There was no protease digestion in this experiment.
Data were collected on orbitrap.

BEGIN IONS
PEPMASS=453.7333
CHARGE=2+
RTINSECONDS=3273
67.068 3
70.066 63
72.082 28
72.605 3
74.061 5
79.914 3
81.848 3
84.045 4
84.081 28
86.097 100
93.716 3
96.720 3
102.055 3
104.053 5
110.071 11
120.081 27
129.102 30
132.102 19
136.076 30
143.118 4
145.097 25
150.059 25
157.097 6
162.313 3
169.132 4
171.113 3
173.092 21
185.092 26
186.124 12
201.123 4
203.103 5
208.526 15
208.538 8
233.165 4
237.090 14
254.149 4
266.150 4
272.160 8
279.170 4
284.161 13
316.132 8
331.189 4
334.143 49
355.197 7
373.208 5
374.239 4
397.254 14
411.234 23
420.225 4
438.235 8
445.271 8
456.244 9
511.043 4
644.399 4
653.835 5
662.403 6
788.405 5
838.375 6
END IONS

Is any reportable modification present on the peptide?
None.

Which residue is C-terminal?
The residue is methionine (M).

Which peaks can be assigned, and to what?
  150.06 y1+ +M
  237.09 y2+ +S
  334.14 y3+ +P
  173.09 b2+ +TA
  272.16 b3+ +V
  373.21 b4+ +T
  316.13 y3-H2O+
  254.15 b3-H2O+
  355.20 b4-H2O+
  456.24 b5-H2O+
  74.06 a1+
  145.10 a2+
  266.15 internal-VPS-H2O
  284.16 internal-VPS
  70.07 imm(P)
  72.08 imm(V)
  104.05 imm(M)

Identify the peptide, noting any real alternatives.
TAVTTVPSM - 99%

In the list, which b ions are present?
b2, b3 and b4.

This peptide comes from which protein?
Transmembrane protein 263 (TMEM263, Q8WUH6), residues 70 to 78.

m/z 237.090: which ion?
That's y2+ at m/z 237.090, in other words the last 2 residues (SM), charge 1+.